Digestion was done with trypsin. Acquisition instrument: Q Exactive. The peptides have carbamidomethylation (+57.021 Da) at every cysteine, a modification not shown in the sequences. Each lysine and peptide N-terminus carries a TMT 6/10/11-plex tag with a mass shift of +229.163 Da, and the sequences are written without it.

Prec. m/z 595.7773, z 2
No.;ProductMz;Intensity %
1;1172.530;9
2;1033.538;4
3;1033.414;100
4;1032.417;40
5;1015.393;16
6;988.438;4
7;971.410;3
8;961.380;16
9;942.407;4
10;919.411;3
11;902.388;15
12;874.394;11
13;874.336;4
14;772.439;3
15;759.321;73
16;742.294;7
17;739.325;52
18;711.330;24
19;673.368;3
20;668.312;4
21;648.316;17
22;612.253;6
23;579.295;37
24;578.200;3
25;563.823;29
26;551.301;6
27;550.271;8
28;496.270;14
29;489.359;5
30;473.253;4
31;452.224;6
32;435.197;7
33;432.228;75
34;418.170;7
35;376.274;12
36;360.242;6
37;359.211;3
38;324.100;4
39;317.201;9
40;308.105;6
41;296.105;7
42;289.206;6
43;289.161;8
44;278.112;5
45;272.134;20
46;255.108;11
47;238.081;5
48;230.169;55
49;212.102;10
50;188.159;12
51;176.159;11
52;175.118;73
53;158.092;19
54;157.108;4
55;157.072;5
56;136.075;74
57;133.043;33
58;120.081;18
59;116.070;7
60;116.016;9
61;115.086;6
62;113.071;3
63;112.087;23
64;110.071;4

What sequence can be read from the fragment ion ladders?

Taking the precursor at m/z 595.7773 with its charge of 2+, we get a neutral mass of 1189.540 Da.

y series | from C-terminus | start H2O + H+ (19.018):
y1 175.118: +156.100 = R
y2 289.161: +114.043 = N
y3 452.224: +163.063 = Y
y4 612.253: +160.029 = C(+57.02)
y5 759.321: +147.068 = F
What remains between the final y ion and the whole peptide (MH+)? 431.23 = a gap that fits A + M, or D + S, after taking off the terminal +229.16 (order open)

For the b series, read from the N-terminus and start from a proton (1.007):
b1 317.201: +316.194 = S with the terminal +229.16
b2 432.228: +115.027 = D
b3 579.295: +147.067 = F
b4 739.325: +160.030 = C(+57.02)
b5 902.388: +163.063 = Y
From the last b ion to the whole peptide (MH+, less water): 270.15 = a gap that fits N + R (order open)

The assignment is SDFCYNR, and calculation gives its mass as 1189.539 Da.

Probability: 0.99
Peaks accounted for: 432.228 [b2], 136.075 [immonium Y], 759.321 [y5], 175.118 [y1], 230.169 [intact tag], 739.325 [b4], 579.295 [b3], 133.043 [immonium C(cam)], 711.330 [a4], 112.087 [immonium R-NH3], 272.134 [y2-NH3], 158.092 [y1-NH3], 120.081 [immonium F], 902.388 [b5], 874.394 [a5], 317.201 [b1], 289.161 [y2], 742.294 [y5-NH3], 435.197 [y3-NH3], 296.105 [int(CY-CO)], 452.224 [y3], 551.301 [a3], 289.206 [a1], 308.105 [int(FC)], 612.253 [y4], 278.112 [int(YN)], 324.100 [int(CY)], 157.108 [y1-H2O]